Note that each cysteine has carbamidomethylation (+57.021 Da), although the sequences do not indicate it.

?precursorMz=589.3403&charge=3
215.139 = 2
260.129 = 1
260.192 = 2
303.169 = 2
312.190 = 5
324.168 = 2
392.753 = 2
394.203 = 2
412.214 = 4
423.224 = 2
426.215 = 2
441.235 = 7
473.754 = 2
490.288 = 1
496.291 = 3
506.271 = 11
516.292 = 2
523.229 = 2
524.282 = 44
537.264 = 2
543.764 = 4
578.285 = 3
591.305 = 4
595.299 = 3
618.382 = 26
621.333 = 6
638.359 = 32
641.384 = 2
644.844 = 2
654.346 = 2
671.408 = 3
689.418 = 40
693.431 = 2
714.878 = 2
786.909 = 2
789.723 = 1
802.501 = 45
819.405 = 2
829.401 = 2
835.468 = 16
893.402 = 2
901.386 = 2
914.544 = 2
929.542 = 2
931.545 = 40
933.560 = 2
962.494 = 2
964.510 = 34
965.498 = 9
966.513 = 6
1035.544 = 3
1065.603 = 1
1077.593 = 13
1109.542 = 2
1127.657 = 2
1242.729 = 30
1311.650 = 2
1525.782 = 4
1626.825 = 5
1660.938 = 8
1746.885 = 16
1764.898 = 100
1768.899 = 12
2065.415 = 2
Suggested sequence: QSVVALHSAALVASRTR
How sure: 30%
Peak identities: y_7 at 802.501; y_6 at 689.418; b_10 at 964.510; b_11 at 1077.593; y_6-H2O at 671.408; b_10-H2O++ at 473.754; y_12++ at 641.384; y_10++ at 516.292

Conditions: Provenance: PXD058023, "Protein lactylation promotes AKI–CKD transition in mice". Material from Mus musculus was analysed. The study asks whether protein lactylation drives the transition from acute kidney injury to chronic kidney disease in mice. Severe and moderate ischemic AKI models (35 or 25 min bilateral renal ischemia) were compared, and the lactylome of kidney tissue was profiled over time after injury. Protease: trypsin. Which instrument? timsTOF Pro. Charge deconvolution was applied to those fragments whose charge was readable.